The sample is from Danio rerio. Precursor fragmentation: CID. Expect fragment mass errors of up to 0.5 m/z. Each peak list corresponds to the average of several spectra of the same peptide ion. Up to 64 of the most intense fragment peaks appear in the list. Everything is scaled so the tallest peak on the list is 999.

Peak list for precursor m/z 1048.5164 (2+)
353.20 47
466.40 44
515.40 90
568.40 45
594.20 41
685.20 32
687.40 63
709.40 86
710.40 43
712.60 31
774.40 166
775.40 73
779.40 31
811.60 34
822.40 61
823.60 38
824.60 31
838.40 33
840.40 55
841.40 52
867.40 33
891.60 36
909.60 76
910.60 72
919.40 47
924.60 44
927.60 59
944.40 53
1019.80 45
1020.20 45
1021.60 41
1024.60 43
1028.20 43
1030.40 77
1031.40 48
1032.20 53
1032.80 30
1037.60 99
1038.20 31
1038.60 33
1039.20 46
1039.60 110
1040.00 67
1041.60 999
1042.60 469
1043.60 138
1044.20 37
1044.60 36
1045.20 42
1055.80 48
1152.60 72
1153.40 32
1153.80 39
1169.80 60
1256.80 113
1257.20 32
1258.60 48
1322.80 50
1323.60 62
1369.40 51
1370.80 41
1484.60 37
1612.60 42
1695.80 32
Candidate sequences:
#1 EQIIQDLSQPGISGDNPER: 99%
Backbone bonds with an ion: 8 of 18
Fragment assignments:
| m/z | ion |
|---|---|
| 353.20 | b3-H2O |
| 466.40 | b4-H2O |
| 515.40 | y4 |
| 687.40 | y6 |
| 709.40 | b6-H2O |
| 774.40 | y7 |
| 775.40 | y7 isotope |
| 822.40 | b7-H2O |
| 840.40 | b7 |
| 909.60 | b8-H2O |
| 944.40 | y9 |
| 1024.60 | y10-NH3 |
| 1037.60 | b9-H2O |
| 1039.60 | precursor-H2O^2+ |
| 1041.60 | y10 |
| 1042.60 | y10 isotope |
| 1055.80 | b9 |
| 1169.80 | y11 |
| 1256.80 | y12 |
| 1322.80 | b12 |
| 1695.80 | b16 |